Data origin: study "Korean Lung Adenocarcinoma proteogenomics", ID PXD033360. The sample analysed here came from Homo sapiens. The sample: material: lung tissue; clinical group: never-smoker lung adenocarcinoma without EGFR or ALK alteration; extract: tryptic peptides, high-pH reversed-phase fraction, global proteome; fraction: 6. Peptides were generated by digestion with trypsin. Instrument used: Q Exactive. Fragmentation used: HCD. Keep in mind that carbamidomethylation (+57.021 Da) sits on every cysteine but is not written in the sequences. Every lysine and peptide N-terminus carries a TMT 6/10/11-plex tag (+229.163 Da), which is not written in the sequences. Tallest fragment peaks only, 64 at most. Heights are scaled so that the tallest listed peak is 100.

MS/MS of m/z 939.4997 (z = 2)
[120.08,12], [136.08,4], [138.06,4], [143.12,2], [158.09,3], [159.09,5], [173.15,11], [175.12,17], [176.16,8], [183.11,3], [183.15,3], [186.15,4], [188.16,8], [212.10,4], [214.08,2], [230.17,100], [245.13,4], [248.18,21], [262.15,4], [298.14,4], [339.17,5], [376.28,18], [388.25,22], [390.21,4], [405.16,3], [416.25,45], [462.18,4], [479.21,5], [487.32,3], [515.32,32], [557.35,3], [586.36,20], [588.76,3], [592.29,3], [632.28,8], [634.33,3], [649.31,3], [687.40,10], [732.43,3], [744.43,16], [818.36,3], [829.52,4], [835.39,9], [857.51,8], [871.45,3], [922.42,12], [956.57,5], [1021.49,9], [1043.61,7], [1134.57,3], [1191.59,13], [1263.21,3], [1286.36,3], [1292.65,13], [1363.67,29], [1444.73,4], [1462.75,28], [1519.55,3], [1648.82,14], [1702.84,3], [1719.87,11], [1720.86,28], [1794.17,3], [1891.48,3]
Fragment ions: 175.12 [y1]; 262.15 [y2]; 479.21 [y4]; 592.29 [y5]; 649.31 [y6]; 835.39 [y7]; 922.42 [y8]; 1021.49 [y9]; 1134.57 [y10]; 1191.59 [y11]; 1292.65 [y12]; 1363.67 [y13]; 1462.75 [y14]; 416.25 [b1]; 515.32 [b2]; 586.36 [b3]; 687.40 [b4]; 744.43 [b5]; 857.51 [b6]; 956.57 [b7]; 1043.61 [b8]; 158.09 [y1-NH3]; 245.13 [y2-NH3]; 405.16 [y3-NH3]; 462.18 [y4-NH3]; 632.28 [y6-NH3]; 818.36 [y7-NH3]; 1444.73 [y14-H2O]; 388.25 [a1]; 487.32 [a2]; 829.52 [a6]; 159.09 [imm. W]; 230.17 [cleaved tag]
Match: WVATGIVSWGIGCSR (confident, 99%)
Intensity explained: 69%
Source protein: Complement C1r subcomponent (C1R, P00736)
Residues the ladder does not order: G12-C13